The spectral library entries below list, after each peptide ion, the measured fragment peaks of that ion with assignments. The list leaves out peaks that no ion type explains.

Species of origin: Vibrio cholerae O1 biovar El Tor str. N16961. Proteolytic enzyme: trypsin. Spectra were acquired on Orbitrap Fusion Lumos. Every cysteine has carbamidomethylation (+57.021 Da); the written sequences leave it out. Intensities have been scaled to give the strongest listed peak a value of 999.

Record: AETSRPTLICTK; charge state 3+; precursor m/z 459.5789
102.055: 306 (Imm-E)
129.103: 991 (y1-H2O)
130.087: 189 (y1-NH3)
133.043: 114 (Imm-C(cam))
147.113: 329 (y1)
173.092: 665 (a2)
201.088: 291 (b2)
248.160: 193 (y2)
345.188: 88 (int. TSR)
408.193: 263 (y3)
521.275: 123 (y4)
538.302: 173 (y9^2)
588.824: 999 (y10^2)
644.340: 260 (y11-H2O^2)
653.347: 242 (y11^2)
832.464: 129 (y7)
Chance of being right: 0.99

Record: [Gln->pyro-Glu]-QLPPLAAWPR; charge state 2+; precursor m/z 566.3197
101.071: 80 (Imm-Q)
158.092: 70 (y1-NH3)
175.119: 257 (y1)
197.129: 149 (a2)
272.172: 158 (y2)
282.179: 57 (int. PLA)
322.177: 153 (b3)
402.209: 73 (b4-NH3)
405.735: 250 (y7^2)
419.234: 70 (b4)
454.261: 999 (y8^2)
458.256: 106 (y3)
529.282: 234 (y4)
532.320: 69 (b5)
600.324: 270 (y5)
713.415: 109 (y6)
810.465: 543 (y7)
Chance of being right: 0.99

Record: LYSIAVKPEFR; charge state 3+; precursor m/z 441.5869
120.081: 164 (Imm-F)
136.076: 936 (Imm-Y)
175.119: 273 (y1)
249.160: 591 (a2)
272.161: 341 (int. SIA)
274.645: 68 (y4^2)
277.155: 103 (b2)
322.188: 363 (y2)
338.692: 147 (y5^2)
346.176: 109 (b3-H2O)
423.746: 257 (y7^2)
435.223: 66 (int. YSIA)
480.290: 83 (y8^2)
523.805: 214 (y9^2)
548.283: 999 (y4)
605.334: 142 (y10^2)
676.380: 492 (y5)
775.447: 366 (y6)
846.483: 672 (y7)
959.562: 60 (y8)
Chance of being right: 0.99